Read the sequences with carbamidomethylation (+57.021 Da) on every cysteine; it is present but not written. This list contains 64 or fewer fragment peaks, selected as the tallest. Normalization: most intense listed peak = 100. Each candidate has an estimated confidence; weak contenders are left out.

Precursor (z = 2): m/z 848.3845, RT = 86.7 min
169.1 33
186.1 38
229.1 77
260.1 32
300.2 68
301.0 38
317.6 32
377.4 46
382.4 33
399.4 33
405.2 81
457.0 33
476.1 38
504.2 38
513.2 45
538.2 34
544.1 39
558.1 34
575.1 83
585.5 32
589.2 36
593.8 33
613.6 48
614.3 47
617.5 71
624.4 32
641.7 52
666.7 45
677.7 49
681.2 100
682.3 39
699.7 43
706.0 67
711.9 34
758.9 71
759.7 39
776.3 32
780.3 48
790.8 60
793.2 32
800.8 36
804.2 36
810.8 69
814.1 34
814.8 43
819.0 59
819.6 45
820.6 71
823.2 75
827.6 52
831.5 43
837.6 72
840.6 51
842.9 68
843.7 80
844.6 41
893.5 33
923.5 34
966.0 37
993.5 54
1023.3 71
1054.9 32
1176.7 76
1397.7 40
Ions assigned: 229.1 b2 | 300.2 b3 | 377.4 y3 | 544.1 b5 | 624.4 y5 | 681.2 y6 | 682.3 y6 isotope | 780.3 y7 | 893.5 y8
Best match: (+43.01)-GQAPFCVLVGCSDSR (toss-up)
Precursor neutral mass: 1694.754 Da

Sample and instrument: Sample from Methylorubrum extorquens PA1. Sample details: strain: PA1; material: bacterial cells; setting: in planta (Arabidopsis thaliana phyllosphere). The peptides result from digestion with trypsin. Fragmentation was carried out by HCD, with Orbitrap Fusion as the instrument. The fragment scans are low resolution (about ±0.5 m/z).